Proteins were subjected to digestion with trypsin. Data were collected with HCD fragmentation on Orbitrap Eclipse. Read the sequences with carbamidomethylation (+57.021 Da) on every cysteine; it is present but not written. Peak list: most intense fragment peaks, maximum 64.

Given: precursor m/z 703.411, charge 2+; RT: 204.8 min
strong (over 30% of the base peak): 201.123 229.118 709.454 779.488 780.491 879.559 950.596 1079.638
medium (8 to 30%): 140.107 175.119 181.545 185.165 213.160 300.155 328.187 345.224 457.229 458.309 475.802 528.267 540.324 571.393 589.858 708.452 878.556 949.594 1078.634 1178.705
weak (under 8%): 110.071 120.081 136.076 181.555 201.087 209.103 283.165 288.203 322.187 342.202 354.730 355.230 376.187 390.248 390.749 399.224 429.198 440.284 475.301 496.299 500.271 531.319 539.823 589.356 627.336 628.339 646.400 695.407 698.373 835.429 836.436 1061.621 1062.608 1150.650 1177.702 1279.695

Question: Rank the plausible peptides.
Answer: DLVEAVAHILGIR
Assignment confidence: firm
Other possibilities: none

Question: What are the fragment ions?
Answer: 175.119 [y1]; 288.203 [y2]; 345.224 [y3]; 458.309 [y4]; 571.393 [y5]; 708.452 [y6]; 354.730 [y6(2+)]; 779.488 [y7]; 390.248 [y7(2+)]; 878.556 [y8]; 949.594 [y9]; 475.301 [y9(2+)]; 1078.634 [y10]; 539.823 [y10(2+)]; 1177.702 [y11]; 589.356 [y11(2+)]; 229.118 [b2]; 328.187 [b3]; 457.229 [b4]; 528.267 [b5]; 627.336 [b6]; 698.373 [b7]; 835.429 [b8]; 201.123 [a2]; 500.271 [a5]; 185.165 [int(LV-CO)]; 201.087 [int(EA)]; 209.103 [int(AH)]; 213.160 [int(LV)]; 300.155 [int(VEA)]; 322.187 [int(AHI)]; 342.202 [int(LVE)]; 399.224 [int(VEAV)]; 110.071 [imm(H)]

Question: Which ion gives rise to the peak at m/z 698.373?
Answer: You are looking at b7 at m/z 698.373, which corresponds to the first 7 residues (DLVEAVA), charge 1+.

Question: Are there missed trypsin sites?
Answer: No, none.

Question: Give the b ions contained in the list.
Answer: b2, b3, b4, b5, b6, b7 and b8.

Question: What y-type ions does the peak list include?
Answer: y1, y2, y3, y4, y5, y6, y7, y8, y9, y10 and y11.